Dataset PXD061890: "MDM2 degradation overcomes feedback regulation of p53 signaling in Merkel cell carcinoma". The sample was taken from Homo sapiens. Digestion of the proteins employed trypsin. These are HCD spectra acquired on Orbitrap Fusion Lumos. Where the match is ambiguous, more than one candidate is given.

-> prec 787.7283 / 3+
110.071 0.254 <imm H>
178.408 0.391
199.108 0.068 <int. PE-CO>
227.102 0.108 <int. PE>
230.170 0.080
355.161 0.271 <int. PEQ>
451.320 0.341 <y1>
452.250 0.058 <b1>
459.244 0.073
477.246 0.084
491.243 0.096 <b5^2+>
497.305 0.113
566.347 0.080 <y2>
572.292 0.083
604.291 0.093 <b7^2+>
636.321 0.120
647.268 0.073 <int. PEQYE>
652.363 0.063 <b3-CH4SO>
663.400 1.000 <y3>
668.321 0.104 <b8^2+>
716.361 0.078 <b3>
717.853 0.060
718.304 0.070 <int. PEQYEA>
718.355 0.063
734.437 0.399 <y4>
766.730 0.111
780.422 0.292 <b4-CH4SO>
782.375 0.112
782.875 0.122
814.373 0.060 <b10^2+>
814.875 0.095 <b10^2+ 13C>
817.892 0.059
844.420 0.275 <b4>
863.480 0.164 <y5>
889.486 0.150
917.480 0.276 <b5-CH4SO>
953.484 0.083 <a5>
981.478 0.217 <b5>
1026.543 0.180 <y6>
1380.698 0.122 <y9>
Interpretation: [TMTpro]-M[Oxidation]YTQHPEQYEAPDK[TMTpro]
Conf.: 0.99
Other contenders: none
Modifications: a TMTpro tag on the N-terminus, oxidation on M1 and a TMTpro tag on K14; Molecular formula: C92[13C]14H159N21[15N]4O33S; Error: +1.1 ppm; Matched intensity: 75%; Order not shown by the fragments: Y2-T3, P6-E7